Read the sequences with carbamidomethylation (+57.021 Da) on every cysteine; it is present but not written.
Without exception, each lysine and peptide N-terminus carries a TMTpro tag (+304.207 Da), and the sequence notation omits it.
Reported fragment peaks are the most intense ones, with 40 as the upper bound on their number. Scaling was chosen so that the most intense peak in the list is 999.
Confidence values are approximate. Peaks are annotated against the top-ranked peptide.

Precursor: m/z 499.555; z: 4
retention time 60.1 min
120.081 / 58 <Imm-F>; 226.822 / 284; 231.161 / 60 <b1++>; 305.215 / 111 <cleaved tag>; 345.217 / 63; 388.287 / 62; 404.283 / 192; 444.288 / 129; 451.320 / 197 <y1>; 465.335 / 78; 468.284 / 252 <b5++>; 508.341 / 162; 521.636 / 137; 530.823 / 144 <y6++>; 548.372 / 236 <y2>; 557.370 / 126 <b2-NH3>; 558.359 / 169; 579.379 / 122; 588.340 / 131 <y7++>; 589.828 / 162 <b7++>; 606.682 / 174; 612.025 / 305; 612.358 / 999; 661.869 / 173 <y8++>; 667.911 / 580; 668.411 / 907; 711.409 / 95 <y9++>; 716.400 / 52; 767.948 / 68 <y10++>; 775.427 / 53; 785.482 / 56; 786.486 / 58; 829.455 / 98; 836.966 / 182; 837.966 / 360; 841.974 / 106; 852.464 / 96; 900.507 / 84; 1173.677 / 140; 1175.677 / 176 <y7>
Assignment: RLVFDENLRPK
Assignment confidence: 99%
Elemental formula: C78[13C]14H153N21[15N]4O23
Explained intensity: 26%
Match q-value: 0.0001
Observed mass: 1994.191 Da

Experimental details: The digest was prepared with trypsin. Spectrometer: Orbitrap Fusion Lumos.